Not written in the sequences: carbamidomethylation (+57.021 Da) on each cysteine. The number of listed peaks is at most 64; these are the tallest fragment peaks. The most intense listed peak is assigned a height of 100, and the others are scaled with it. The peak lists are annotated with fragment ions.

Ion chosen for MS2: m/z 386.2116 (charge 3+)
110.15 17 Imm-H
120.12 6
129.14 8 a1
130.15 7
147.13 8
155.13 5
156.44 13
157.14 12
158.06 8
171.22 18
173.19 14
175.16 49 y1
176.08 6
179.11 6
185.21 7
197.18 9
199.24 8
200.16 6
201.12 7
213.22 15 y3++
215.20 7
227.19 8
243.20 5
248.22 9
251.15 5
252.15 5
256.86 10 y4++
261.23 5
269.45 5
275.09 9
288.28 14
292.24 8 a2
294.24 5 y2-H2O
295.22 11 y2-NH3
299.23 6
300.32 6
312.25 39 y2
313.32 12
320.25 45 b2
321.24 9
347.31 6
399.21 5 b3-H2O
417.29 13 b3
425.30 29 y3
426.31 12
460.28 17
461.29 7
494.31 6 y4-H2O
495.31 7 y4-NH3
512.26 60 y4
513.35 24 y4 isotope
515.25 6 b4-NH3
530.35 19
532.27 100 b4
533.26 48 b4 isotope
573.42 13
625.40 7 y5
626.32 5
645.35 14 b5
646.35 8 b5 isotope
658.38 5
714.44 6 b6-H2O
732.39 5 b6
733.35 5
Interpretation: RYPDLSLHR [0.99]
Modifications: none
Molecular formula: C51H81N17O14
Error: -1.7 ppm
Cleavages seen: 7 of 8
Precursor neutral mass: 1155.613 Da

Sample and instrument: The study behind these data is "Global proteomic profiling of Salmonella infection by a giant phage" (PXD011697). The protease here was trypsin. Note that the instrument was Orbitrap Fusion Lumos. Low-resolution MS/MS; allow 0.5 m/z on fragment masses.